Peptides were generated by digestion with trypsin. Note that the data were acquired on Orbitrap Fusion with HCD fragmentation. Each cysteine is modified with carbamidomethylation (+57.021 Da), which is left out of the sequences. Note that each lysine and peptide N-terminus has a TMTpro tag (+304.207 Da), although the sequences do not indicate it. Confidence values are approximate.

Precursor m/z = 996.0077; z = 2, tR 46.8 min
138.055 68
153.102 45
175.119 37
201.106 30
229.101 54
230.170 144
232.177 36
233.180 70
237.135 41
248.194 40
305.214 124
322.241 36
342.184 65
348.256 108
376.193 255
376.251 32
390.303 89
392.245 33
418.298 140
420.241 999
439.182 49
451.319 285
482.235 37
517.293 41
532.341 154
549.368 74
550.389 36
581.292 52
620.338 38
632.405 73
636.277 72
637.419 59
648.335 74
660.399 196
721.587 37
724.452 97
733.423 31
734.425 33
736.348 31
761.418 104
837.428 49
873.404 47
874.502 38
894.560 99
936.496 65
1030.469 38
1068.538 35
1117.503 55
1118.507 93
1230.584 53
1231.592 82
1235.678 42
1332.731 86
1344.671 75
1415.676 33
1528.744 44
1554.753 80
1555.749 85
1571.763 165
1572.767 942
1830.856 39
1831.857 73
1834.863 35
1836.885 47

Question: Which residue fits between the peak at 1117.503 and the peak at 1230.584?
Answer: The gap equals 113.081 and corresponds to leucine or isoleucine (L/I), which has a residue mass of 113.084.

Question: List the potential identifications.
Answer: DPMLLSGTHVMEGSGR (prob. 99%)

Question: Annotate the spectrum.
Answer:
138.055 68 n/a
153.102 45 n/a
175.119 37 y1
201.106 30 n/a
229.101 54 n/a
230.170 144 n/a
232.177 36 n/a
233.180 70 n/a
237.135 41 n/a
248.194 40 n/a
305.214 124 tag ion
322.241 36 n/a
342.184 65 int(PML)
348.256 108 n/a
376.193 255 y4
376.251 32 n/a
390.303 89 n/a
392.245 33 a1
418.298 140 n/a
420.241 999 b1
439.182 49 n/a
451.319 285 n/a
482.235 37 n/a
517.293 41 b2
532.341 154 n/a
549.368 74 n/a
550.389 36 n/a
581.292 52 n/a
620.338 38 a3
632.405 73 n/a
636.277 72 y6
637.419 59 n/a
648.335 74 b3
660.399 196 n/a
721.587 37 n/a
724.452 97 n/a
733.423 31 a4
734.425 33 n/a
736.348 31 n/a
761.418 104 b4
837.428 49 n/a
873.404 47 n/a
874.502 38 b5
894.560 99 n/a
936.496 65 n/a
1030.469 38 y10
1068.538 35 n/a
1117.503 55 y11
1118.507 93 n/a
1230.584 53 y12
1231.592 82 n/a
1235.678 42 n/a
1332.731 86 n/a
1344.671 75 n/a
1415.676 33 n/a
1528.744 44 n/a
1554.753 80 n/a
1555.749 85 n/a
1571.763 165 y15
1572.767 942 n/a
1830.856 39 n/a
1831.857 73 n/a
1834.863 35 n/a
1836.885 47 n/a
Likely co-fragmented peptide: LNQPPEDGISSVK, 2+, precursor 996.57. Ions: 451.319 y1 | 532.341 b2 | 550.389 y2 | 637.419 y3 | 660.399 b3 | 724.452 y4 | 894.560 y6 | 1235.678 y9 | 1332.731 y10